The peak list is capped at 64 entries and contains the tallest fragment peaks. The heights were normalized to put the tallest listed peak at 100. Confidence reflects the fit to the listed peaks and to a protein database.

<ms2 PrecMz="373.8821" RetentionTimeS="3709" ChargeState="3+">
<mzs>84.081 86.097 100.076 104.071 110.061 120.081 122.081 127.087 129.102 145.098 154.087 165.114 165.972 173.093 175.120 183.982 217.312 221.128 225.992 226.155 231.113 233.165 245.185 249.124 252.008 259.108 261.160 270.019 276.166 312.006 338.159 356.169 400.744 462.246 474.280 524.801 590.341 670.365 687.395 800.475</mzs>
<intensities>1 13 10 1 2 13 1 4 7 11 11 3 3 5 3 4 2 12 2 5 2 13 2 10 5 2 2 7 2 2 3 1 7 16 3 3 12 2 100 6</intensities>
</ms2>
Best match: ATFLPKWTR
Est. probability: 99%
Formula: C54H82N14O12
Monoisotopic mass: 1118.6237 Da
Matched intensity: 78%
From protein: Sterol 26-hydroxylase, mitochondrial (CYP27A1, Q02318)
Residues: 254-262
Neutral mass: 1118.624 Da
Order taken from the database: none
Identified fragments: 84.08 [imm. K-NH3], 86.10 [imm. L/I], 120.08 [imm. F], 145.10 [a2+], 173.09 [b2+], 175.12 [y1+], 221.13 [internal-TF-CO], 226.16 [internal-PK], 231.11 [internal-TF-H2O], 233.17 [internal-FL-CO], 249.12 [internal-TF], 261.16 [internal-FL], 276.17 [y2+], 400.74 [y6++], 462.25 [y3+], 474.28 [y7++], 524.80 [y8++], 590.34 [y4+], 670.37 [y5-NH3+], 687.40 [y5+], 800.48 [y6+]

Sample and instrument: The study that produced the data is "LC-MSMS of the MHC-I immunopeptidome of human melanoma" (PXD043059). Sample species: Homo sapiens. The sample: extract: MHC class I immunoprecipitated peptides. No digest: the peptides were measured without adding a protease. Instrument = orbitrap.